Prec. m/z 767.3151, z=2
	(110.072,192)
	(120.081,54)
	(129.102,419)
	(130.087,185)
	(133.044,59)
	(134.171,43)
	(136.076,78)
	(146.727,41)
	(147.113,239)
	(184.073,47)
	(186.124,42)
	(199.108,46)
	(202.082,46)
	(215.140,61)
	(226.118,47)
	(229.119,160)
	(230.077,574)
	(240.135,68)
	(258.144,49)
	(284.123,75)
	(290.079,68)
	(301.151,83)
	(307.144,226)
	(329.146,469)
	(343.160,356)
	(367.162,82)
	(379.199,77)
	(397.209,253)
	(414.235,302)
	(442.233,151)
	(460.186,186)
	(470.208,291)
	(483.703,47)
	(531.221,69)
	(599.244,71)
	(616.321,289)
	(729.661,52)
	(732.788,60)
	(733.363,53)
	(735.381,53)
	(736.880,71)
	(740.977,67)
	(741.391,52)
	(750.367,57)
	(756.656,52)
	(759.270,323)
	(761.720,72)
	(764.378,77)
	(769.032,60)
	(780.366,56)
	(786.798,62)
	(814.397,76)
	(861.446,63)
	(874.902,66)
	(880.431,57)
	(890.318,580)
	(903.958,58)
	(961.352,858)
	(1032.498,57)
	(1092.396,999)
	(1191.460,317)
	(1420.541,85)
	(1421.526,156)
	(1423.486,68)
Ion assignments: {"y1": 147.113, "y2": 307.144, "y3": 470.208, "y4": 599.244, "y5": 759.270, "y6": 890.318, "y7": 961.352, "y8": 1092.396, "y9": 1191.460, "y11": 1420.541, "b2": 229.119, "b3": 343.160, "b4": 442.233, "y1-H2O": 129.102, "y1-NH3": 130.087, "a4": 414.235, "N[+0.9840]N-CO internal": 202.082, "N[+0.9840]N internal": 230.077, "C[+57.0215]E internal": 290.079, "N[+0.9840]NV internal": 329.146, "N[+0.9840]NVM internal": 460.186, "imm. C(cam)": 133.044, "imm. Y": 136.076}
Possible sequences:
1. IN[+0.9840]NVMAMC[+57.0215]EYC[+57.0215]K (98%)
Modifications: deamidation on N2, carbamidomethylation on C8 and carbamidomethylation on C11
Calculated mass: 1532.6132 Da
Mass error: +1.6 ppm
Matched intensity: 69%
Bonds covered: 11 of 11
Source protein: Zinc finger MYM-type protein 4 (ZMYM4, Q5VZL5)
Residues: 722-733
Protein's organism: Homo sapiens

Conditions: Species of origin: Homo sapiens. The sample: strain: U2OS; treatment: hydroxyurea; time: 2 h; extract: His10-SUMO-2 conjugate purification (denaturing). Protein digestion was performed with trypsin. Peptide fragmentation: HCD.